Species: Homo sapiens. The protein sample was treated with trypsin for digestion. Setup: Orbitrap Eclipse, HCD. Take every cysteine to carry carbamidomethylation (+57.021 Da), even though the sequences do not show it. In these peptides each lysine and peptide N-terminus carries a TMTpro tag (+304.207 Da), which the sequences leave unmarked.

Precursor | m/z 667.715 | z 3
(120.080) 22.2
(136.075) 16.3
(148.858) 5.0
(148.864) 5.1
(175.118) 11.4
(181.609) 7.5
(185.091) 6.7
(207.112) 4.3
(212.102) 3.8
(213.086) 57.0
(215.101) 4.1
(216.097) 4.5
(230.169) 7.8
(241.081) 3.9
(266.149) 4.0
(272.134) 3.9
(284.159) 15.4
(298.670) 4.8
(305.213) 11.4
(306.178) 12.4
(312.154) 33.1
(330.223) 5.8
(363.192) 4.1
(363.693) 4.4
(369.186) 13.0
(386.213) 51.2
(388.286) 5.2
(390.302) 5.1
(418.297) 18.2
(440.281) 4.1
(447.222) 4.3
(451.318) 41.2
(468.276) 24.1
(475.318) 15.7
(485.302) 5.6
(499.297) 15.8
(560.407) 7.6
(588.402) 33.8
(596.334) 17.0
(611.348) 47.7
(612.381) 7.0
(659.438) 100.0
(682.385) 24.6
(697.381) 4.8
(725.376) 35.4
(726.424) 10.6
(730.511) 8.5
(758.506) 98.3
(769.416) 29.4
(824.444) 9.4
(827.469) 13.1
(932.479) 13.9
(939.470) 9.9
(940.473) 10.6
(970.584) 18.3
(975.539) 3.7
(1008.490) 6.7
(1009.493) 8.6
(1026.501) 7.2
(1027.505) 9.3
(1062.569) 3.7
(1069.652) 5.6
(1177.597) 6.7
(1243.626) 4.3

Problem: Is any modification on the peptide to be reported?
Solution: No.

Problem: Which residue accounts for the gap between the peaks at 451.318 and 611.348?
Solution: With a residue mass of 160.031, cysteine (C) with carbamidomethylation matches the gap of 160.030.

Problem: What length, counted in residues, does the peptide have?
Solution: The peptide is 13 residues long.

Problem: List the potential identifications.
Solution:
  IGIAVPDVYSACK, probability 0.99

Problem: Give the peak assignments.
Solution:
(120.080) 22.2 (n/a)
(136.075) 16.3 (immonium Y)
(148.858) 5.0 (n/a)
(148.864) 5.1 (n/a)
(175.118) 11.4 (n/a)
(181.609) 7.5 (n/a)
(185.091) 6.7 (int. PD-28)
(207.112) 4.3 (n/a)
(212.102) 3.8 (n/a)
(213.086) 57.0 (int. PD)
(215.101) 4.1 (int. DV)
(216.097) 4.5 (n/a)
(230.169) 7.8 (n/a)
(241.081) 3.9 (n/a)
(266.149) 4.0 (n/a)
(272.134) 3.9 (n/a)
(284.159) 15.4 (n/a)
(298.670) 4.8 (n/a)
(305.213) 11.4 (intact tag)
(306.178) 12.4 (y2^2)
(312.154) 33.1 (int. VPD)
(330.223) 5.8 (n/a)
(363.192) 4.1 (n/a)
(363.693) 4.4 (n/a)
(369.186) 13.0 (n/a)
(386.213) 51.2 (n/a)
(388.286) 5.2 (n/a)
(390.302) 5.1 (a1)
(418.297) 18.2 (b1)
(440.281) 4.1 (n/a)
(447.222) 4.3 (n/a)
(451.318) 41.2 (y1)
(468.276) 24.1 (n/a)
(475.318) 15.7 (b2)
(485.302) 5.6 (n/a)
(499.297) 15.8 (n/a)
(560.407) 7.6 (a3)
(588.402) 33.8 (b3)
(596.334) 17.0 (n/a)
(611.348) 47.7 (y2)
(612.381) 7.0 (n/a)
(659.438) 100.0 (b4)
(682.385) 24.6 (y3)
(697.381) 4.8 (n/a)
(725.376) 35.4 (n/a)
(726.424) 10.6 (n/a)
(730.511) 8.5 (a5)
(758.506) 98.3 (b5)
(769.416) 29.4 (y4)
(824.444) 9.4 (n/a)
(827.469) 13.1 (n/a)
(932.479) 13.9 (y5)
(939.470) 9.9 (n/a)
(940.473) 10.6 (n/a)
(970.584) 18.3 (b7)
(975.539) 3.7 (n/a)
(1008.490) 6.7 (n/a)
(1009.493) 8.6 (n/a)
(1026.501) 7.2 (n/a)
(1027.505) 9.3 (n/a)
(1062.569) 3.7 (n/a)
(1069.652) 5.6 (b8)
(1177.597) 6.7 (n/a)
(1243.626) 4.3 (y8)

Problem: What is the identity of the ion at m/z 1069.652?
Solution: The peak at m/z 1069.652 is b8: the first 8 residues (IGIAVPDV), charge 1+.